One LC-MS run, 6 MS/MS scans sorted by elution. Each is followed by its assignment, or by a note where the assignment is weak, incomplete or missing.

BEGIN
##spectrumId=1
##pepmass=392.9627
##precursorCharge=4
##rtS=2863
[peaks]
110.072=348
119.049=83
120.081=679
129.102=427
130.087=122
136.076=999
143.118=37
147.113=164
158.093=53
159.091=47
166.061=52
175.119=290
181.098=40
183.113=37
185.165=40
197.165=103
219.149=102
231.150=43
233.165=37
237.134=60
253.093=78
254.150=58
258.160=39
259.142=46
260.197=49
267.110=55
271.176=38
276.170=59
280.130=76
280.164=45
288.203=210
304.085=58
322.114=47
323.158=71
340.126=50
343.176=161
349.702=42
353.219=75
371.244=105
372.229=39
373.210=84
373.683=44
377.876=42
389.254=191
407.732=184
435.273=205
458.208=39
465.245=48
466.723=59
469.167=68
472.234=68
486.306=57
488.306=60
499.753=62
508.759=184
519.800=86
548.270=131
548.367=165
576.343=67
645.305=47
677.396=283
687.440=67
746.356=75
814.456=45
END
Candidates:
- KFLYSDHEIFLR at M+1	0.99
Calculated mass: 1566.8195 Da | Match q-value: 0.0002
Ion assignments:
imm H	110.072
imm F	120.081
imm Y	136.076
y1-NH3	158.093
y1	175.119
internal DH	253.093
b2-H2O	258.160
b2-NH3	259.142
internal HE	267.110
y2-NH3	271.176
b2	276.170
y2	288.203
internal SDH-H2O	322.114
internal SDH	340.126
b3-H2O	371.244
b3-NH3	372.229
b3	389.254
y6++	407.732
y3	435.273
y7++	465.245
internal SDHE	469.167
y8-H2O++	499.753
y8++	508.759
y5	677.396
y6	814.456

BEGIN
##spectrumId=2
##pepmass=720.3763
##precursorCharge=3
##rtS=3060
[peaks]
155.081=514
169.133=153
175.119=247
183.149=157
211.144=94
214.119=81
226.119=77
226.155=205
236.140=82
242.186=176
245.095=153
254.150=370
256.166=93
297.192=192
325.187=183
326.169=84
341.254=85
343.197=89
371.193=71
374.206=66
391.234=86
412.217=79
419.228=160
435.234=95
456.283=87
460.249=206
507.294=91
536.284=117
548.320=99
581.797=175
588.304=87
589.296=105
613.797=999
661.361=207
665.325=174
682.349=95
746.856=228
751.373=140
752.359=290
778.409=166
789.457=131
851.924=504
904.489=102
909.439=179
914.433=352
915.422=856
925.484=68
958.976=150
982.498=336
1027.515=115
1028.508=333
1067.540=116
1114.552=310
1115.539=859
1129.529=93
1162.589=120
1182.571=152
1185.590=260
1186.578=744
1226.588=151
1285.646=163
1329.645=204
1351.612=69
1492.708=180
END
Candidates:
- IKVDPIYFDYDKSNITAR at M+1	0.99
Calculated mass: 2157.1106 Da | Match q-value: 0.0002
Ion assignments:
y1	175.119
b2	242.186
internal DPI	326.169
b3	341.254
internal KVD	343.197
internal PIY	374.206
b4	456.283
y6	661.361
y11++	665.325
y17+++	682.349
y12++	746.856
y7	789.457
y14++	851.924
y8	904.489
y15++	909.439
y16++	958.976
y9	1067.540
y10	1182.571
y11	1329.645
y12	1492.708

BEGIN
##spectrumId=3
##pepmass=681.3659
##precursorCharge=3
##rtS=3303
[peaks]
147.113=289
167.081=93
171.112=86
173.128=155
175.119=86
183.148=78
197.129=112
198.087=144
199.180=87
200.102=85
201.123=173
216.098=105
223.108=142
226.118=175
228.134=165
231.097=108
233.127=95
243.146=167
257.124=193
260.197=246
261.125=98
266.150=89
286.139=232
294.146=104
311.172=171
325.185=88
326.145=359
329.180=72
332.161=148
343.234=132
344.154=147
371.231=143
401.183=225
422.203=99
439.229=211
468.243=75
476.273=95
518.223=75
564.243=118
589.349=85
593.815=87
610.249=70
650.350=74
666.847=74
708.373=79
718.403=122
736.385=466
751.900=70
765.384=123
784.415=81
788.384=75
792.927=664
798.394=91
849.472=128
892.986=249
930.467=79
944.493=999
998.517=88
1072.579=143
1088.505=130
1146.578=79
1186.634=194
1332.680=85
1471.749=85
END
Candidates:
- GAQSIIGDINKPEELSELK at M+1	0.99
Calculated mass: 2040.0739 Da | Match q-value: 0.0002
Ion assignments:
y1	147.113
internal IG	171.112
internal SI-CO	173.128
internal QS-H2O	198.087
internal AQ	200.102
internal SI	201.123
internal QS	216.098
internal IN	228.134
internal NK	243.146
b3	257.124
y2	260.197
internal IGD	286.139
internal QSI-H2O	311.172
b4-H2O	326.145
internal QSI	329.180
b4	344.154
y3-H2O	371.231
b5-H2O	439.229
y4	476.273
y5	589.349
y10++	593.815
y11++	650.350
y6	718.403
y13++	736.385
y14-NH3++	784.415
y14++	792.927
y15++	849.472
y16++	892.986
y8	944.493
y9	1072.579
y10	1186.634
y13	1471.749

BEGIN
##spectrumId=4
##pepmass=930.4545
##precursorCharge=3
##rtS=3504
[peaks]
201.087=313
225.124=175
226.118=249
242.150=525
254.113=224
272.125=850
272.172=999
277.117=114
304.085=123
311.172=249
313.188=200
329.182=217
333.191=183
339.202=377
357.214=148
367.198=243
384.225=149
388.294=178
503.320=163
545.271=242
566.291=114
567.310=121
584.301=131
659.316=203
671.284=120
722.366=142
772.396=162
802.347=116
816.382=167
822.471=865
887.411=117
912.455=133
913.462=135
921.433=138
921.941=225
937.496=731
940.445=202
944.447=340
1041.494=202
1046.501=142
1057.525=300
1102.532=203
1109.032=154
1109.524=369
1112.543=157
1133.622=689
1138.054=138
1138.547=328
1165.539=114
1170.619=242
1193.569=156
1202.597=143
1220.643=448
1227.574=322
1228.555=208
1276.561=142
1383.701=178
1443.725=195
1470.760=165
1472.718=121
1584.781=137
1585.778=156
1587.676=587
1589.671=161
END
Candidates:
- EAAIQAINDNYNSYSPVDGYVDLKK at M+2	0.95
Calculated mass: 2786.3399 Da | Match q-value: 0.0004
Ion assignments:
b2	201.087
b3-H2O	254.113
b3	272.125
internal AIQ	313.188
internal DLK	357.214
b4-H2O	367.198
internal AAIQ	384.225
y3	388.294
y4	503.320
b6-H2O	566.291
y10++	567.310
b6	584.301
y7	822.471
y8	937.496
y19++	1102.532
y10	1133.622
y20++	1138.054
y20++ 13C	1138.547
y21-NH3++	1193.569
y11	1220.643
y12	1383.701
y13	1470.760
y14	1584.781
y14 13C	1585.778

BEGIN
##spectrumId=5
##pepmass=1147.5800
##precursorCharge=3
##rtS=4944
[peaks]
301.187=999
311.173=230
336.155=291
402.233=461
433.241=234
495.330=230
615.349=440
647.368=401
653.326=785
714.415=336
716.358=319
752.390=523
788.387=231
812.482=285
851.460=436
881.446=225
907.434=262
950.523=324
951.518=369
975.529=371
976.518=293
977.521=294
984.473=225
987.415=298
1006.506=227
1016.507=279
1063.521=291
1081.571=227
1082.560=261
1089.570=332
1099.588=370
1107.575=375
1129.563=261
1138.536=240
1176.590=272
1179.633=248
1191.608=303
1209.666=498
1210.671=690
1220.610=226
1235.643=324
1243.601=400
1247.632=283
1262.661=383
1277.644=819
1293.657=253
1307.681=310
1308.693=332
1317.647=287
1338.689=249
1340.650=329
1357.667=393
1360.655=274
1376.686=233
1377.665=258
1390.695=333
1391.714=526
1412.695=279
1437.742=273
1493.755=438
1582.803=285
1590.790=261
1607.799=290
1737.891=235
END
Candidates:
- EAGFHPLEIIQSATLN(deam)GAEALGMDDVIGSVSIGK	0.45
Ion assignments:
y7	647.368
b12-NH3++	653.326
b17-H2O++	881.446
y11	1089.570
b10	1107.575
y12	1220.610
b11	1235.643
y13	1277.644
b13-NH3	1376.686
y16	1590.790

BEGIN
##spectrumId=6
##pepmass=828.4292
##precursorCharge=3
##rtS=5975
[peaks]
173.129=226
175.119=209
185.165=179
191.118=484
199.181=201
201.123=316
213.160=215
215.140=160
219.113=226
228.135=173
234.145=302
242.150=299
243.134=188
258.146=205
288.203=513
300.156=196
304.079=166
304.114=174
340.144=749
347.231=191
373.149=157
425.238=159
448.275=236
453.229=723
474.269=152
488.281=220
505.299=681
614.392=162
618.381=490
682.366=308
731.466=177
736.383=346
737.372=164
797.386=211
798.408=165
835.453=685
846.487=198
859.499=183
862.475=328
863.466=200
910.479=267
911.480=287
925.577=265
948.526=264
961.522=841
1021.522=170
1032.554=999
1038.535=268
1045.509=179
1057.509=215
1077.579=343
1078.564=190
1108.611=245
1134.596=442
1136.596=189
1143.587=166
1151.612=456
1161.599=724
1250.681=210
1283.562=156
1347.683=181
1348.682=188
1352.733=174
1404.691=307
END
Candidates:
- AMHIPSVVLEGWEADDIIGTLSK at M+2	0.99
Calculated mass: 2480.2621 Da | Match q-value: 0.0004
Ion assignments:
internal LS-CO	173.129
internal VL-CO	185.165
internal LS	201.123
internal VL	213.160
internal TL	215.140
y2	234.145
internal LE	243.134
internal LEG	300.156
b3	340.144
y3	347.231
internal EGW	373.149
y4	448.275
b4	453.229
y5	505.299
y6	618.381
y7	731.466
b7	736.383
b8	835.453
y8	846.487
b9	948.526
y9	961.522
y10	1032.554
b10	1077.579
b11	1134.596
y11-H2O	1143.587
y11	1161.599
y12	1347.683
y12 13C	1348.682
y13	1404.691

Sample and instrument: The biological material was derived from Maribacter sp. MAR_2009_72. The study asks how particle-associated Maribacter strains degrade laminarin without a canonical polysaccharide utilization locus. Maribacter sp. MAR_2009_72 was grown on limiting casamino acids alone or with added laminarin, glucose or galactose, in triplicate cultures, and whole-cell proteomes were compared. Sample details: strain: MAR_2009_72 (DSM 29384); material: cells; medium: HaHa_100V with 0.3 g/L casamino acids; treatment: galactose; dose: 2 g/L; time: harvest at OD600 0.25. Peptides were produced with trypsin as the protease. MS2 spectra: HCD, acquired on Q Exactive HF.